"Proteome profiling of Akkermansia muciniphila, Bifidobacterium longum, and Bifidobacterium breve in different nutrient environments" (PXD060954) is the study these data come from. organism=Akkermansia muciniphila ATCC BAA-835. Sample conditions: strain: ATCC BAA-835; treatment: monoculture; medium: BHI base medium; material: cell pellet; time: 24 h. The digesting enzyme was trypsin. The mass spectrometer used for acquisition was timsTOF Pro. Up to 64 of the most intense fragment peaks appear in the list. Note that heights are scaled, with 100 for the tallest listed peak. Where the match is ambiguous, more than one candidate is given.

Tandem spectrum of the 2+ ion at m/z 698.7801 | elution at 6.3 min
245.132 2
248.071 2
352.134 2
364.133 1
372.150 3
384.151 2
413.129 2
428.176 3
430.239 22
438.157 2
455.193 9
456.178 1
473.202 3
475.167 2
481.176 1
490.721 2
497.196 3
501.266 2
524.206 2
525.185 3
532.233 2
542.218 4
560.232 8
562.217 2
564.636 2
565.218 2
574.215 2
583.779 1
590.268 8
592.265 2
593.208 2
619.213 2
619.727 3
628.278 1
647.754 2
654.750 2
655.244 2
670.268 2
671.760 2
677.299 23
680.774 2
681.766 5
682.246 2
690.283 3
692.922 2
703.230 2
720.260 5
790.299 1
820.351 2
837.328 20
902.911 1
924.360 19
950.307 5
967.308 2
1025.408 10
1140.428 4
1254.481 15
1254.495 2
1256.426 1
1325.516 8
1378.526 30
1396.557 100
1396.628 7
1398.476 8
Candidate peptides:
1. AANDTSC(+57.02)SC(+57.02)PSAR, 99%
Modified residues: carbamidomethylation on C7 and carbamidomethylation on C9
Elemental formula: C51H85N19O23S2
Theoretical neutral mass: 1395.5507 Da
Precursor error: -3.6 ppm
Share of listed intensity explained: 68%
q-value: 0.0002
Source protein: DUF883 domain-containing protein (Amuc_0162, B2ULW2)
Observed mass: 1395.546 Da
Stretches of unproven order: P10-R13
Ion assignments: 1396.557 is parent | 677.299 is y6 | 430.239 is y4 | 837.328 is y7 | 924.360 is y8 | 1254.481 is y11 | 1025.408 is y9 | 455.193 is b5-H2O | 1325.516 is y12 | 590.268 is y5 | 560.232 is b6 | 720.260 is b7 | 1140.428 is y10 | 542.218 is b6-H2O | 372.150 is b4 | 473.202 is b5 | 967.308 is b9 | 248.071 is internal-SC(+57.02) | 703.230 is b7-NH3 | 654.750 is y12-NH3 2+ | 532.233 is a6